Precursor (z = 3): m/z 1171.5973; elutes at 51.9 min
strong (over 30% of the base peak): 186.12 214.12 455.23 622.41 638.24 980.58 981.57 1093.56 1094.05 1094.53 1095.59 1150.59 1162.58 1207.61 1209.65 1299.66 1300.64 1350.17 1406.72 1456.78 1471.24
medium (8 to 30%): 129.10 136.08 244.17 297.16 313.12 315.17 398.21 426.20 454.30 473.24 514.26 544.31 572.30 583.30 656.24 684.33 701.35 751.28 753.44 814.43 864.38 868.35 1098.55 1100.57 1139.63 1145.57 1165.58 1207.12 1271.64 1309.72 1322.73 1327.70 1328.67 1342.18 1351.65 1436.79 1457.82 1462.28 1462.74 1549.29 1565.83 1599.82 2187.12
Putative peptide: NVTTGVELTGQNLPDFMMEILNN(deam)GGLMPHLKK
Probability: 95%
Modified residues: deamidation on N23; Chemical formula: C153H250N40O48S3; Precursor mass error: +5.3 ppm; Matched intensity: 58%; Bonds covered: 16 of 31; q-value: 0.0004; Measured neutral mass: 3511.770 Da
Assigned peaks: 129.10 = y1-H2O | 186.12 = a2 | 214.12 = b2 | 297.16 = b3-H2O | 315.17 = b3 | 398.21 = b4-H2O | 455.23 = b5-H2O | 473.24 = b5 | 544.31 = a6 | 572.30 = b6 | 622.41 = y5 | 684.33 = b7-NH3 | 701.35 = b7 | 751.28 = int(PDFMME) | 753.44 = y6 | 814.43 = b8 | 980.58 = y9 | 1093.56 = y19 2+ | 1094.05 = y19 2+ M+1 | 1095.59 = y10 | 1100.57 = b11 | 1165.58 = precursor-H2O 3+ | 1207.12 = y21 2+ | 1209.65 = y11 | 1299.66 = y23 2+ | 1322.73 = y12 | 1327.70 = b13 | 1350.17 = y24 2+ | 1406.72 = y25 2+ | 1462.74 = y26-NH3 2+ | 1471.24 = y26 2+ | 1549.29 = y28 2+ | 1599.82 = y29 2+

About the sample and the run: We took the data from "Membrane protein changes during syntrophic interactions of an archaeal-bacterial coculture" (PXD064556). Organisms in this study: Nitratidesulfovibrio vulgaris str. Hildenborough and Methanococcus maripaludis S2. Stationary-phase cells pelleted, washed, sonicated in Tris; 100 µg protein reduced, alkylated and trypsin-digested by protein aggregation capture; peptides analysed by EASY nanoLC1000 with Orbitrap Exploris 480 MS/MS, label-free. Recorded for this sample: treatment: monoculture; material: whole cells; medium: CCMA medium, anaerobic, 37 °C; time: stationary phase. The proteins underwent trypsin digestion. Mass spectrometer Orbitrap Exploris 480, fragmentation HCD.